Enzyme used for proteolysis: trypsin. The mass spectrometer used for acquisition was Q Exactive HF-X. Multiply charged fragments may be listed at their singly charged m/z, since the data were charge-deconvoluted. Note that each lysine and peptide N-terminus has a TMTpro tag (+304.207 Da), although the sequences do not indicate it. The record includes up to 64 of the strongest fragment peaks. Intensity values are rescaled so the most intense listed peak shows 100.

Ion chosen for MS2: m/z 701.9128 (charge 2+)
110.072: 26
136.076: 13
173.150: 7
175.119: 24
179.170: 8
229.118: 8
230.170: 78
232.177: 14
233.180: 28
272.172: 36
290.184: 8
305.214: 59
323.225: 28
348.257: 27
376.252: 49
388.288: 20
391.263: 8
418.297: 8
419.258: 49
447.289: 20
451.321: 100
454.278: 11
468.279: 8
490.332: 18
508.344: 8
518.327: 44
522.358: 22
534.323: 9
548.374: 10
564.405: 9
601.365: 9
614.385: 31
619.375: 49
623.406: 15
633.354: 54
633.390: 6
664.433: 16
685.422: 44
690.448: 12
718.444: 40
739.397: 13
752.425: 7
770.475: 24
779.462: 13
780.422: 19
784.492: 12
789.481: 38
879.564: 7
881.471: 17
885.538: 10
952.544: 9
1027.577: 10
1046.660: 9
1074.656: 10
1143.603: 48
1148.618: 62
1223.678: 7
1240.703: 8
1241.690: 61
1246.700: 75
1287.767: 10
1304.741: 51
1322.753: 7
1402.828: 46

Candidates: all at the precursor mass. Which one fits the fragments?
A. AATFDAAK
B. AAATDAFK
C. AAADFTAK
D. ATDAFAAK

The answer is C.

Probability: 99%
Assigned peaks: y1 at 451.32, tag ion at 305.21, b4 at 633.35, b1 at 376.25, p at 1402.83, b3 at 518.33, a1 at 348.26, y4 at 770.48, y2 at 522.36, b2 at 447.29, b5 at 780.42, a3 at 490.33, b6 at 881.47, y3 at 623.41, y7 at 1027.58, a5 at 752.43